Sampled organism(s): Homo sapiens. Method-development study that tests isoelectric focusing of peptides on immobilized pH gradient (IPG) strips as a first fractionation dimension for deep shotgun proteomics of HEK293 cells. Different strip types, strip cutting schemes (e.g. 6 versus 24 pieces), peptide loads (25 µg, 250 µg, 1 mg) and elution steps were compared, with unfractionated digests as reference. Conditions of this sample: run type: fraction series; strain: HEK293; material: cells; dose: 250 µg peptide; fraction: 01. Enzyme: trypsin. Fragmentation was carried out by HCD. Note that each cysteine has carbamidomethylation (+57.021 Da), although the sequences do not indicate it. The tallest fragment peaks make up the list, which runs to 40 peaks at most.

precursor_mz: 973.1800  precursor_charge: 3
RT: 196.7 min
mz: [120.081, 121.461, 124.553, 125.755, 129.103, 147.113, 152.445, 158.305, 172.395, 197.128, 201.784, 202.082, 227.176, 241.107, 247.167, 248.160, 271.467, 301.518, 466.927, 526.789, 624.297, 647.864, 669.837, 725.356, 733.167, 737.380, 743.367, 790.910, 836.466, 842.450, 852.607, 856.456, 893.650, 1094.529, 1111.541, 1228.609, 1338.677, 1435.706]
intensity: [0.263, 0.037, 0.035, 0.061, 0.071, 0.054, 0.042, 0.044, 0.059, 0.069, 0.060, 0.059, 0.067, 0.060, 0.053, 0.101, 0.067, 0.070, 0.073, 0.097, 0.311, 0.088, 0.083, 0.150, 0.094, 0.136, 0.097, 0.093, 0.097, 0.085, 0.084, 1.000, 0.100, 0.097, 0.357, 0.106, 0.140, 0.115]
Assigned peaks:
b7: 856.456
y9: 1111.541
y5: 624.297
Imm-F: 120.081
b6-18: 725.356
b12: 1338.677
y6: 737.380
y2: 248.160
y9-17: 1094.529
y7: 836.466
b6: 743.367
b9(2+): 526.789
b14(2+): 790.910
b12(2+): 669.837
y1-18: 129.103
b2-18: 197.128
int LL: 227.176
y1: 147.113
Potential peptides:
1. TLNREEIPVNDGIELLQM[Oxidation]VLNFDTK (90%)
Matched intensity: 70% | Cleavages seen: 11 of 24 | Observed mass: 2916.518 Da